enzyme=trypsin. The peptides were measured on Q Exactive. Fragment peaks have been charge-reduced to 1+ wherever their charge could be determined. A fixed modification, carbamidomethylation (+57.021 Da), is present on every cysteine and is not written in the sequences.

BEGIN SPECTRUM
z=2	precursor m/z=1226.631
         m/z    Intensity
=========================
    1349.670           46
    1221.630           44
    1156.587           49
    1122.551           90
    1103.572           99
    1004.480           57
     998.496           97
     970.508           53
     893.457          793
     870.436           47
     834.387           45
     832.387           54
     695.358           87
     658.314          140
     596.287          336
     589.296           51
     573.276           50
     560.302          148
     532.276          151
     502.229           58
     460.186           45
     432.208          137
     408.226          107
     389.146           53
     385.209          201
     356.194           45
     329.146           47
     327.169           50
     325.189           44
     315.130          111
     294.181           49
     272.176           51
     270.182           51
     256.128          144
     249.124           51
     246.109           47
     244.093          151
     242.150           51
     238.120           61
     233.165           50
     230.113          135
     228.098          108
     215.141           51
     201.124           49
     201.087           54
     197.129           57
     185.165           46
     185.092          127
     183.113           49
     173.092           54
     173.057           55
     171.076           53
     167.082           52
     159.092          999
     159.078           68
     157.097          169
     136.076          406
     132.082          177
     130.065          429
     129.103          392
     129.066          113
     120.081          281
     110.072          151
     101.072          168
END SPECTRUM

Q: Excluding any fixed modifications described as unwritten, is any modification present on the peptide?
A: The answer is yes: carbamylation on the N-terminus.

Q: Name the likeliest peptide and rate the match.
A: [Carbamyl]-LLDFGSLSNLQVTQPTVGMNFK (90%)

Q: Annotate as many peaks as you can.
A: immonium Q 101.07, immonium F 120.08, a(1)+ 129.10, b(1)+ 157.10, b(2)+ 270.18, y(2)+ 294.18, int. TQP 327.17, int. NLQ 356.19, b(3)+ 385.21, y(3)+ 408.23, b(4)+ 532.28, b(5)+ 589.30, y(5)+ 596.29, b(6)-H2O+ 658.31, y(6)+ 695.36, y(8)+ 893.46, y(9)-NH3+ 1004.48, b(10)+ 1103.57, y(10)+ 1122.55, y(11)+ 1221.63, y(12)+ 1349.67

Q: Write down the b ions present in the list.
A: b1, b2, b3, b4, b5 and b10.

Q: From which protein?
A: Small ribosomal subunit protein eS17 (RPS17, P08708), residues 108 to 129.

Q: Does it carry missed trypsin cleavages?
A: It has none.